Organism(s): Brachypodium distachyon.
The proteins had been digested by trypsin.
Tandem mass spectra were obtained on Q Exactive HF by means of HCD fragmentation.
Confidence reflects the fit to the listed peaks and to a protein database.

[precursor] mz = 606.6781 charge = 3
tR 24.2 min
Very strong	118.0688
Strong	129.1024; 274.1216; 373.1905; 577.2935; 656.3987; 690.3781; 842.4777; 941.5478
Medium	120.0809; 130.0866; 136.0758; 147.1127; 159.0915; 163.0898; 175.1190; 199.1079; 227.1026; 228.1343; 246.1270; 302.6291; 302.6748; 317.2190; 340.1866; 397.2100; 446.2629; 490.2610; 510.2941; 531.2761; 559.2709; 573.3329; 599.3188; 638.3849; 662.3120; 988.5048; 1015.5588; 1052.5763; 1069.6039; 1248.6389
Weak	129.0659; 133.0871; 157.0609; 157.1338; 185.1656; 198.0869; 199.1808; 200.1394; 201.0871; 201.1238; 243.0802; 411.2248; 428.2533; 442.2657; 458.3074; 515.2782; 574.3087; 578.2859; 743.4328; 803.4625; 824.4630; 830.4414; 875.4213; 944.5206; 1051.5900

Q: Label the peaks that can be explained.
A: 690.3781 = y6, 577.2935 = y5, 175.1190 = y1, 1015.5588 = b10, 228.1343 = b3, 136.0758 = imm(Y), 490.2610 = y4, 803.4625 = y7, 200.1394 = a3, 129.0659 = b2, 442.2657 = b5, 944.5206 = b9

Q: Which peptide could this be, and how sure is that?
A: AGVTLKPYNAILSSVER
Est. probability: 99%
Runners-up: none found

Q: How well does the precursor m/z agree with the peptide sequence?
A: The deviation from the calculated m/z of 606.6755 is +4.3 ppm.

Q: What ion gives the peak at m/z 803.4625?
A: m/z 803.4625: y7, the last 7 residues (ILSSVER), charge 1+.